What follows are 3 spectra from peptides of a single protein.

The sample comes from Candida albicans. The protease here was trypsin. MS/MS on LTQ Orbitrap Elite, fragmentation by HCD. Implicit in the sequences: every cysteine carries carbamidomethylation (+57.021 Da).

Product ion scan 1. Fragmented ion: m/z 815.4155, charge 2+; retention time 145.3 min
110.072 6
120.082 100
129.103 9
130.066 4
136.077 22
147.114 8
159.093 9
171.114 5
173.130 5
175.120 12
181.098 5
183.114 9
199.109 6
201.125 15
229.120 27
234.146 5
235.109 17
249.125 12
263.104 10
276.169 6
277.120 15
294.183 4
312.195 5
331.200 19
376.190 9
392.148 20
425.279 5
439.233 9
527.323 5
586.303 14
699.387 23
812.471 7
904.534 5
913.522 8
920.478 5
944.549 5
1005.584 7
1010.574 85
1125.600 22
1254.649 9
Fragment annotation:
* 120.082 = imm(F)
* 136.077 = imm(Y)
* 171.114 = internal-PT-28
* 175.120 = y(1)
* 181.098 = internal-PT-18
* 199.109 = internal-PT
* 201.125 = a(2)
* 229.120 = b(2)
* 235.109 = internal-DF-28
* 249.125 = internal-FE-28
* 263.104 = internal-DF
* 276.169 = y(2)
* 277.120 = internal-FE
* 294.183 = internal-PTI-18
* 312.195 = internal-PTI
* 376.190 = b(3)
* 392.148 = internal-DFE
* 425.279 = internal-PTIL
* 439.233 = y(3)
* 586.303 = y(4)
* 699.387 = y(5)
* 812.471 = y(6)
* 913.522 = y(7)
* 1010.574 = y(8)
* 1125.600 = y(9)
* 1254.649 = y(10)
Best match: LDFEDPTILFYTR, 99%

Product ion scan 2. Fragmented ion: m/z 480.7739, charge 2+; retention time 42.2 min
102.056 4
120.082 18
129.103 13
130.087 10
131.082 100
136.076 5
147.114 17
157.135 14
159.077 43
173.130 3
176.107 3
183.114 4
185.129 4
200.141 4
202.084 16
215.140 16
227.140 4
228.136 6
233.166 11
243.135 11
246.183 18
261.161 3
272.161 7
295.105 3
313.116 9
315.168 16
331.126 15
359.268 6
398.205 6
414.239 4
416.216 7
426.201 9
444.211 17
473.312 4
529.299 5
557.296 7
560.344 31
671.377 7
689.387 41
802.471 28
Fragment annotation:
* 102.056 = imm(E)
* 129.103 = y(1)-18
* 130.087 = y(1)-17
* 131.082 = a(2)
* 147.114 = y(1)
* 157.135 = internal-AL-28
* 159.077 = b(2)
* 185.129 = internal-AL
* 200.141 = internal-NI-28
* 202.084 = internal-SN
* 215.140 = internal-LE-28
* 228.136 = internal-NI
* 243.135 = internal-LE
* 246.183 = y(2)
* 272.161 = b(3)
* 313.116 = internal-ESN-18
* 315.168 = internal-SNI
* 331.126 = internal-ESN
* 359.268 = y(3)
* 414.239 = internal-SNIV
* 444.211 = internal-LESN
* 473.312 = y(4)
* 560.344 = y(5)
* 671.377 = y(6)-18
* 689.387 = y(6)
* 802.471 = y(7)
Best match: SALESNIVK, 99%

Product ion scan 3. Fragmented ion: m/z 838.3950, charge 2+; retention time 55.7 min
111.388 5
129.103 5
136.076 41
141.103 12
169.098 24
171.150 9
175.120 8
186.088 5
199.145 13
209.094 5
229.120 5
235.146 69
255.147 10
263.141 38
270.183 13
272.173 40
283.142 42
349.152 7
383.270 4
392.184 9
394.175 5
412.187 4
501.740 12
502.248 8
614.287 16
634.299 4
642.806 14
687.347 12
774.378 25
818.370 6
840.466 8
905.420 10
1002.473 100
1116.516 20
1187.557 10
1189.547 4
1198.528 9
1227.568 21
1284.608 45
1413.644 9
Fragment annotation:
* 136.076 = imm(Y)
* 141.103 = internal-PA-28
* 169.098 = internal-PA
* 175.120 = y(1)
* 186.088 = internal-AN
* 229.120 = internal-VE
* 235.146 = a(2)
* 255.147 = y(2)-17
* 263.141 = b(2)
* 272.173 = y(2)
* 283.142 = internal-PAN
* 392.184 = b(3)
* 412.187 = internal-EPAN
* 501.740 = y(9)^2
* 634.299 = y(12)-17^2
* 642.806 = y(12)^2
* 687.347 = y(6)
* 774.378 = y(7)
* 905.420 = y(8)
* 1002.473 = y(9)
* 1116.516 = y(10)
* 1187.557 = y(11)
* 1284.608 = y(12)
* 1413.644 = y(13)
Best match: YVEPANPMSGQTEPR, 99%

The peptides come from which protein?
Pho88p (PHO88, A0A1D8PTX9).

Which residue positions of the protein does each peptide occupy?
LDFEDPTILFYTR (21-33), YVEPANPMSGQTEPR (65-79), SALESNIVK (130-138).

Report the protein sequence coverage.
37 of 191 residues, which is 19%.